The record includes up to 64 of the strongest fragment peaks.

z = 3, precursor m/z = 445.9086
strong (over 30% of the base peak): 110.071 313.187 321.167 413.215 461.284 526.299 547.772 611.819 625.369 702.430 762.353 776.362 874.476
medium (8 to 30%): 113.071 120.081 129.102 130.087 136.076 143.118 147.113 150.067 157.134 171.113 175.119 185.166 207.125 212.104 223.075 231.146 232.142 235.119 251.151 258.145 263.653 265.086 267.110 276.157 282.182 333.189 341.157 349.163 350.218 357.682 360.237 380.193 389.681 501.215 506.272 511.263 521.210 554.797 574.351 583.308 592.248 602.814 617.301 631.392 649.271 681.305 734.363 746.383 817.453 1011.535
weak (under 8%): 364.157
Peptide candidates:
- IGGPHGDAGLTGRK | 0.99
PTMs: none | Formula: C56H94N20O18 | Calculated mass: 1334.7055 Da | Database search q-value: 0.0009 | Specificity: one end was not made by the enzyme
Matched peaks: 110.071 (imm. H), 129.102 (y(1)-H2O), 130.087 (y(1)-NH3), 143.118 (a(2)), 147.113 (y(1)), 171.113 (b(2)), 212.104 (int GGP), 231.146 (y(4)++), 349.163 (int GGPH), 360.237 (y(3)), 461.284 (y(4)), 506.272 (y(10)++), 554.797 (y(11)++), 583.308 (y(12)++), 602.814 (y(13)-H2O++), 611.819 (y(13)++), 631.392 (y(6)), 702.430 (y(7)), 734.363 (a(9)), 762.353 (b(9)), 817.453 (y(8)), 874.476 (y(9)), 1011.535 (y(10))

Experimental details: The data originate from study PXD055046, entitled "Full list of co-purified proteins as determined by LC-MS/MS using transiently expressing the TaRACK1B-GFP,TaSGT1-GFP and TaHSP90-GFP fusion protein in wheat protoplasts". Source organism: Triticum aestivum. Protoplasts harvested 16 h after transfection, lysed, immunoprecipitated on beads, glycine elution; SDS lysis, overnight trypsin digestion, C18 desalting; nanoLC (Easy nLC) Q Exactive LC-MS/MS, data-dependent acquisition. Conditions of this sample: material: protoplasts; genotype: transient expression of TaSGT1-GFP; treatment: bait TaSGT1-GFP; time: 16 h after transfection; extract: immunoprecipitation eluate. Peptides were produced with trypsin as the protease. Fragmentation mode: HCD.